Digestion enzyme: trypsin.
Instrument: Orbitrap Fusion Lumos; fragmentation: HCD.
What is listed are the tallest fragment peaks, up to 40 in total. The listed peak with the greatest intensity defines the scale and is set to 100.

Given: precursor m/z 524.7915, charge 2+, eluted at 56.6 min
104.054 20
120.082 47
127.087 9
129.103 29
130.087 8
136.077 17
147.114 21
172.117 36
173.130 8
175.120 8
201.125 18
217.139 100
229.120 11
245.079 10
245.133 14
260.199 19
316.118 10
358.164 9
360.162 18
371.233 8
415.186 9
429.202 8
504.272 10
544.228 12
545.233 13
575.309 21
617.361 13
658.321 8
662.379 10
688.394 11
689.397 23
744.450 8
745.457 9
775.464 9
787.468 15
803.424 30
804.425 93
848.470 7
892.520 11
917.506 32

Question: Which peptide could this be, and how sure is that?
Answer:
- FNGIDELIK (very strong)

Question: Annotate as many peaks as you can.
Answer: 120.082 (immonium F), 129.103 (y1-H2O+), 130.087 (y1-NH3+), 147.114 (y1+), 260.199 (y2+), 617.361 (y5+), 787.468 (y7+)

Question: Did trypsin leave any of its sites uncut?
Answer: Count: 0.

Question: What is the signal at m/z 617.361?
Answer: The ion at m/z 617.361 is y5+, corresponding to the last 5 residues (DELIK), charge 1+.

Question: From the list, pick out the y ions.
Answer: y1, y2, y5 and y7.